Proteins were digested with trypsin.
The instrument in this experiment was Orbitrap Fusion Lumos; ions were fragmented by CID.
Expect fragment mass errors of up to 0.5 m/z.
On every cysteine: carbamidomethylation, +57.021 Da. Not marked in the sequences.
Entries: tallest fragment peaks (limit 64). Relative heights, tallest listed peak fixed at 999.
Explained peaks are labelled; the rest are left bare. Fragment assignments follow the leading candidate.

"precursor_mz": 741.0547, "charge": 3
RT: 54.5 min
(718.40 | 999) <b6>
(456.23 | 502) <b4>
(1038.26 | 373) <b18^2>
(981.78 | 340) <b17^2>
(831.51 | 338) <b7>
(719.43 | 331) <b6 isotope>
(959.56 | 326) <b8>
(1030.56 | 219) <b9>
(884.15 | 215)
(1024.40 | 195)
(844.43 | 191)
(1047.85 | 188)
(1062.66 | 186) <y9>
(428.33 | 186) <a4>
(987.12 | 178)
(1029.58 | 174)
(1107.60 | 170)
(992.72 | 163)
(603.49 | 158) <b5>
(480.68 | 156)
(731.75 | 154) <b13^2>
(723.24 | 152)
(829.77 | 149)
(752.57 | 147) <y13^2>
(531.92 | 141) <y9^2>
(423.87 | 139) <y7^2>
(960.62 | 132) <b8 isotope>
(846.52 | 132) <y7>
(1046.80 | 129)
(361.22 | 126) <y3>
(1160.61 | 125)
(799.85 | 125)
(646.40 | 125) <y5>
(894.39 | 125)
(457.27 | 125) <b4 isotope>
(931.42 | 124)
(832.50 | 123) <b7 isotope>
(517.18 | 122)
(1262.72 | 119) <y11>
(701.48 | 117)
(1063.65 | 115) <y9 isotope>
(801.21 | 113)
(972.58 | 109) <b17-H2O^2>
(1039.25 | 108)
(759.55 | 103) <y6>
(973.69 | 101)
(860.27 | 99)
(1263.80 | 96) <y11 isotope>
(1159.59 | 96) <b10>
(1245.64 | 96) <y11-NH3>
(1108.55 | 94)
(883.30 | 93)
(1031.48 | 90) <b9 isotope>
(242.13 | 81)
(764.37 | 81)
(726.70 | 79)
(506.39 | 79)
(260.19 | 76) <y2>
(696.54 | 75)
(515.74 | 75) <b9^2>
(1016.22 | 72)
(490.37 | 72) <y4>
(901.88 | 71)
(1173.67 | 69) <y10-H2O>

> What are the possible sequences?
RLADFDLQAESESLRETIK, 0.99

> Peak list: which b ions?
b4, b5, b6, b7, b8, b9, b10, b13, b17 and b18.

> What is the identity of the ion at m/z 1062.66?
The ion y9 accounts for m/z 1062.66: the last 9 residues (SESLRETIK), charge 1+.

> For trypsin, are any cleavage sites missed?
Yes, 2: after R1 and R15.